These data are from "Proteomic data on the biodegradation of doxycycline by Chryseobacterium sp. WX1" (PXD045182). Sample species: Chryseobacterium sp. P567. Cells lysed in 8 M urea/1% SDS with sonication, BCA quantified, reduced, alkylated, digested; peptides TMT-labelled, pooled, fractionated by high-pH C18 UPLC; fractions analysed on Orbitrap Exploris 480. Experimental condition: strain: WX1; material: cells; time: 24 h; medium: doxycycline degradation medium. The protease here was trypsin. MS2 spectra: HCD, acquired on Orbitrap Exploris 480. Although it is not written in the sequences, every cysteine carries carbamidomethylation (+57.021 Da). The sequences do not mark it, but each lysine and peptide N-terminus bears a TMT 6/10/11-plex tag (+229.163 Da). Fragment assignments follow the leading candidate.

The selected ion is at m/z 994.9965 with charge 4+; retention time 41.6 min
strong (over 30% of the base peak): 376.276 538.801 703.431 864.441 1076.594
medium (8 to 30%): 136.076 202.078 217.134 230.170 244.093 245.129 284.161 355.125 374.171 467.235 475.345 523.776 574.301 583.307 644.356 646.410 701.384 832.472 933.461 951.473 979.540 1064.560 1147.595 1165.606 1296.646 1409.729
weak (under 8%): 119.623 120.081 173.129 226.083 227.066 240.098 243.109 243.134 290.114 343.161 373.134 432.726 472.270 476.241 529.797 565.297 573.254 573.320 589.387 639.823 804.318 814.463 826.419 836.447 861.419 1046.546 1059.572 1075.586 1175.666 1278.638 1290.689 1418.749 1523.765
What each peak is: y1 +K = 376.28, y2 +V = 475.35, y3 +N = 589.39, y4 +G = 646.41, y5 +G = 703.43, y6 +E = 832.47, y7 +F = 979.54, y8 +P = 1076.59, y8++ = 538.80, y9 +V = 1175.67, y10 +D = 1290.69, y11 +Q = 1418.75, b2 +QN = 472.27, b3 +T = 573.32, b4 +A = 644.36, b5 +G = 701.38, b6 +Y = 864.44, b7 +S = 951.47, b8 +L = 1064.56, b9 +T = 1165.61, b10 +M = 1296.65, b11 +I = 1409.73, b12 +N = 1523.77, y6-H2O = 814.46, y8-NH3 = 1059.57, y8-H2O++ = 529.80, b7-H2O = 933.46, b8-H2O = 1046.55, b9-H2O = 1147.60, b10-H2O = 1278.64, a6 = 836.45, int. PF-CO = 217.13, int. NQ = 243.11, int. LE = 243.13, int. DQ = 244.09, int. PF = 245.13, int. QDV = 343.16, int. EQD-H2O = 355.13, int. EQD = 373.13, int. PFE = 374.17, imm. F = 120.08, imm. Y = 136.08, cleaved tag = 230.17
Candidate peptides:
#1 QNTAGYSLTMINQSTDQFSLEQDVPFEGGNVK (prob. 99%)
Chemical formula: C167[13C]8H272N42[15N]2O59S | Calculated monoisotopic mass: 3975.9566 Da | Mass error: +0.1 ppm | Explained intensity: 78% | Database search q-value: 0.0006 | Source protein: Uncharacterized protein (EU348_16825, A0A411DQW5) | Residues: 121-152 | Order taken from the database: Q1-N2, Q13-E21